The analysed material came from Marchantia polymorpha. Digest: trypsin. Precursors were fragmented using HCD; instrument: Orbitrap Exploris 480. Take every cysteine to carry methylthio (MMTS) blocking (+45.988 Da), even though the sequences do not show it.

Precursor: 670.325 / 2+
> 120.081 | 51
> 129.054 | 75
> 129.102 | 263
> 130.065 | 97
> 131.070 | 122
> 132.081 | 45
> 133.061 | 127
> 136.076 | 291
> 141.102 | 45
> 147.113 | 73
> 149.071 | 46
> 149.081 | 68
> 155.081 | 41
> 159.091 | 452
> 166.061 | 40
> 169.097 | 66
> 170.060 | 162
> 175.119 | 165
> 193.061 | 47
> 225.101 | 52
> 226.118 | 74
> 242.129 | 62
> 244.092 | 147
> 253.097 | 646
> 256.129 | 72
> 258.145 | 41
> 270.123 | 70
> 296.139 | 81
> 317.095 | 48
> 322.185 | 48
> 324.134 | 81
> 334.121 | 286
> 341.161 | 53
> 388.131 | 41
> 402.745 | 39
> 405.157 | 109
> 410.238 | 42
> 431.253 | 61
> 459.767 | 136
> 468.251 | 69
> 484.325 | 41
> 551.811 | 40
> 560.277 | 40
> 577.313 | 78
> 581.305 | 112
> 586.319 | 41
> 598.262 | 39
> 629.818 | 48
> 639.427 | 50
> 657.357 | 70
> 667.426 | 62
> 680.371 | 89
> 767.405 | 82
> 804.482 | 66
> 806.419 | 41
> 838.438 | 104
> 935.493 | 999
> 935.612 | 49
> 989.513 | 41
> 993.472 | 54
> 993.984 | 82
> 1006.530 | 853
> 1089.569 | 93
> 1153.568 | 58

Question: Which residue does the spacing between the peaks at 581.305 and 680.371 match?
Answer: The peaks are 99.066 apart, matching valine (V) with residue mass 99.068.

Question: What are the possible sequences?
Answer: WM(+15.99)APASVYATAR (99%)

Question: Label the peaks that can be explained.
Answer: 136.076 Imm-Y | 141.102 internal-AP-CO | 159.091 Imm-W | 169.097 internal-AP | 175.119 y1 | 256.129 internal-PAS | 258.145 internal-ASV | 270.123 b2-CH4SO | 334.121 b2 | 341.161 b3-CH4SO | 405.157 b3 | 468.251 y9++ | 581.305 y5 | 680.371 y6 | 767.405 y7 | 838.438 y8 | 935.493 y9 | 989.513 y10-NH3 | 1006.530 y10 | 1089.569 y11-CH4SO | 1153.568 y11